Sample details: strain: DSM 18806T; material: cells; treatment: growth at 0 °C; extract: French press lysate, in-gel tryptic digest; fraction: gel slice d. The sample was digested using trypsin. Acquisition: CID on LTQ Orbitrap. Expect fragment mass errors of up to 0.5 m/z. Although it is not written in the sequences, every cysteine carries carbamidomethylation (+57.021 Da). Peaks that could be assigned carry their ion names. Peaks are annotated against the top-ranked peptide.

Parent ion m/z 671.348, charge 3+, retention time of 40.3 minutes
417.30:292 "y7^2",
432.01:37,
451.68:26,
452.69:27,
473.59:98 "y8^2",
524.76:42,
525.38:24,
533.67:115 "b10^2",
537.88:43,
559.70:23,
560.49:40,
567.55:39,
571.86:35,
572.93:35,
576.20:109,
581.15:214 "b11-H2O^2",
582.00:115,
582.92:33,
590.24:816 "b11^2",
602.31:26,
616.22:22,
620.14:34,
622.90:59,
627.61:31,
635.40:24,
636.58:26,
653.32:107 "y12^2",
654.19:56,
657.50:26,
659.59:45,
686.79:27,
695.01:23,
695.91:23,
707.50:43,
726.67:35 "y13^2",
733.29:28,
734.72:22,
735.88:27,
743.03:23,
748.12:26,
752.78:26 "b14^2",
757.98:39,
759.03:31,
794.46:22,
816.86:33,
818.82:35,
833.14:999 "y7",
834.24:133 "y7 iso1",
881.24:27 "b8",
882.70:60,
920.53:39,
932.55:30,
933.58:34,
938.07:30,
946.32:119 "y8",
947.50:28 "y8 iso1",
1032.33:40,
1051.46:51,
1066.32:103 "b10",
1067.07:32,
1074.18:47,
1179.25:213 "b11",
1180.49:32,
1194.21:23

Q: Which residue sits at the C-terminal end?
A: Lysine, K.

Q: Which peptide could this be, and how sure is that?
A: KNGFIFSSGQLPIDMETK - firm, 99%

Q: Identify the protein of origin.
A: 2-iminobutanoate/2-iminopropanoate deaminase (C8U37_10514, A0A2T5IMY2), residues 23 to 40.

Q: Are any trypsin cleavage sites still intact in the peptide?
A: 1; cleavage was missed after K1.

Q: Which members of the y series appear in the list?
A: y7, y8, y12 and y13.

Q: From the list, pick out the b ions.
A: b8, b10, b11 and b14.